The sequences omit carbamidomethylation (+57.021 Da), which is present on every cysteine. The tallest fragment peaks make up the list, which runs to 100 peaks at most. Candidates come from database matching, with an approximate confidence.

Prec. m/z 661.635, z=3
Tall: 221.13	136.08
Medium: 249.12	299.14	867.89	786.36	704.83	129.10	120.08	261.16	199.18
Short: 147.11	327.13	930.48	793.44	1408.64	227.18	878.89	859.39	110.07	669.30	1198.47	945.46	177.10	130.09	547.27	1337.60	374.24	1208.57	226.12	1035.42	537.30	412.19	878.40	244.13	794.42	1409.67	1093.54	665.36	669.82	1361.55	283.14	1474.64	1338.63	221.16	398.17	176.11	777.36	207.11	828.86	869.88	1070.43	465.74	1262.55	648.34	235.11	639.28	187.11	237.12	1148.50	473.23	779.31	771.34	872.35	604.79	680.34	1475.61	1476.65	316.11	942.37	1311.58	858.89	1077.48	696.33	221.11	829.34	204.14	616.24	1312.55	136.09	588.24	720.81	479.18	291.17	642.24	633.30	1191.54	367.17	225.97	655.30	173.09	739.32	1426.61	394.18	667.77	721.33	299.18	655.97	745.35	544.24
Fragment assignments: y1 +K at 147.11, y2 +N at 261.16, y3 +L at 374.24, y4 +Y at 537.30, y5 +Q at 665.36, y7 +HQ at 930.48, y7²⁺ at 465.74, y8 +Y at 1093.54, y8²⁺ at 547.27, y9 +D at 1208.57, y9²⁺ at 604.79, y10 +E at 1337.60, y10²⁺ at 669.30, y11 +A at 1408.64, y11²⁺ at 704.83, y12²⁺ +Y at 786.36, y13²⁺ +Y at 867.89, b2 +TF at 249.12, b3 +Y at 412.19, y1-H2O at 129.10, y1-NH3 at 130.09, y2-NH3 at 244.13, y5-NH3 at 648.34, y9-NH3 at 1191.54, y12-H2O²⁺ at 777.36, y13-H2O²⁺ at 858.89, y13-NH3²⁺ at 859.39, b3-H2O at 394.18, b7-H2O at 872.35, b8-H2O at 1035.42, a2 at 221.13, internal YA-CO at 207.11, internal YA at 235.11, internal YY-CO at 299.14, internal AED at 316.11, internal YY at 327.13, internal YYA at 398.17, internal YAED at 479.18, immonium H at 110.07, immonium F at 120.08, immonium Y at 136.08
Putative peptide: TFYYAEDYHQQYLNK
Certainty: very strong, 99%
Chemical formula: C93H123N21O28 | Explained intensity: 73% | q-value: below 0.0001 | Observed mass: 1981.883 Da | Residues whose order the peaks leave open: T1-F2, H9-Q10

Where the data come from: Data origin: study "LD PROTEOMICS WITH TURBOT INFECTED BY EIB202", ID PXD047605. The sample under study is from Scophthalmus maximus. Conditions of this sample: material: liver lipid droplets; time: 48 hours post-injection; treatment: PBS injection (control). Enzymatic digestion was performed using trypsin. Instrument and fragmentation method: Q Exactive HF, HCD.